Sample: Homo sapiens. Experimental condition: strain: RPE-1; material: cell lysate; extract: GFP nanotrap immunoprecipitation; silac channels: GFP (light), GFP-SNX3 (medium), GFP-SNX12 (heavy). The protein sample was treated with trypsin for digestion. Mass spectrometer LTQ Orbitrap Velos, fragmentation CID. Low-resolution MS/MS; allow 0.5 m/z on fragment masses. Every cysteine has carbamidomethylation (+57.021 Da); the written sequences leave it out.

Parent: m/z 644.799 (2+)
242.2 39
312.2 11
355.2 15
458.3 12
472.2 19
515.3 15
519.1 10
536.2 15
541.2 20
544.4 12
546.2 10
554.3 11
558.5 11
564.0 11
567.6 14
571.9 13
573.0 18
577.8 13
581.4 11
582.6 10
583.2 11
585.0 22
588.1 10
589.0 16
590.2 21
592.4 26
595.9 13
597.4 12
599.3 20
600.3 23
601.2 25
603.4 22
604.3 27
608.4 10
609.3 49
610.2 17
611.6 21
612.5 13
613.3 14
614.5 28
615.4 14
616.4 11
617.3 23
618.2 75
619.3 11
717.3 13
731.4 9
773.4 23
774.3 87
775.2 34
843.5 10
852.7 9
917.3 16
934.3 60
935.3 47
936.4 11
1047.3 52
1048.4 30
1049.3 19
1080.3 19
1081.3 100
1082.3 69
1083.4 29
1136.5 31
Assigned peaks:
* 242.2 = y(2)
* 458.3 = y(4)
* 618.2 = y(5)
* 717.3 = y(6)
* 774.3 = y(7)
* 934.3 = y(8)
* 1081.3 = y(9)
* 541.2 = y(9)++
* 609.3 = y(10)++
* 355.2 = b(3)
* 515.3 = b(4)
* 1047.3 = b(9)
* 619.3 = y(5) isotope
* 775.2 = y(7) isotope
* 1048.4 = b(9) isotope
* 1082.3 = y(9) isotope
Putative peptide: AK(+8.01)FCGVCTDGR(+10.01) (firm)
Calculated monoisotopic mass: 1287.5819 Da
Cleavages seen: 8 of 10
Order taken from the database: T8-D9, G10-R11